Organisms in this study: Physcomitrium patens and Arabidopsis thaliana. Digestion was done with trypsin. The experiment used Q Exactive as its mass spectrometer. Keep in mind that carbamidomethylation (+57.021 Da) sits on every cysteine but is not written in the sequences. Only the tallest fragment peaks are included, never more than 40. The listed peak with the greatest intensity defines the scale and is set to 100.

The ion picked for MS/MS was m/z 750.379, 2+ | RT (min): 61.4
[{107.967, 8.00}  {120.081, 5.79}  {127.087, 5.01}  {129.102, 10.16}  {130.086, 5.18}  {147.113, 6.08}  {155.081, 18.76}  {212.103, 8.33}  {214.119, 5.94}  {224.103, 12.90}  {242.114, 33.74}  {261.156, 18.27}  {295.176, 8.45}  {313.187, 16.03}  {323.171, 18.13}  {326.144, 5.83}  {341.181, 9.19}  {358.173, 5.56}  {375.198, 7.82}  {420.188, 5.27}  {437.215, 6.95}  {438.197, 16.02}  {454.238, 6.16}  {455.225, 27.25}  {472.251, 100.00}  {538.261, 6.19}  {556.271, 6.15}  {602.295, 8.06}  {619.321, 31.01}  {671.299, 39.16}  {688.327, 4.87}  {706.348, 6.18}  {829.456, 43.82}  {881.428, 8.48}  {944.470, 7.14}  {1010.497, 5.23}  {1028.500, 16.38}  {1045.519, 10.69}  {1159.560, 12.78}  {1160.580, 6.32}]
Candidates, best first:
  PGSVNTDPIFPNNK	confident, 99%
PTMs: none
Calculated monoisotopic mass: 1498.7416 Da
Matched intensity: 93%
Precursor neutral mass: 1498.743 Da
Order taken from the database: P1-G2, P8-I9
Labelled peaks: 147.113 y1, 261.156 y2, 375.198 y3, 472.251 y4, 619.321 y5, 829.456 y7, 944.470 y8, 1045.519 y9, 1159.560 y10, 155.081 b2, 242.114 b3, 341.181 b4, 455.225 b5, 556.271 b6, 671.299 b7, 881.428 b9, 1028.500 b10, 129.102 y1-H2O, 130.086 y1-NH3, 358.173 y3-NH3, 454.238 y4-H2O, 602.295 y5-NH3, 224.103 b3-H2O, 323.171 b4-H2O, 437.215 b5-H2O, 438.197 b5-NH3, 538.261 b6-H2O, 1010.497 b10-H2O, 127.087 a2, 214.119 a3, 313.187 a4, 212.103 internal PN, 326.144 internal PNN, 120.081 immonium F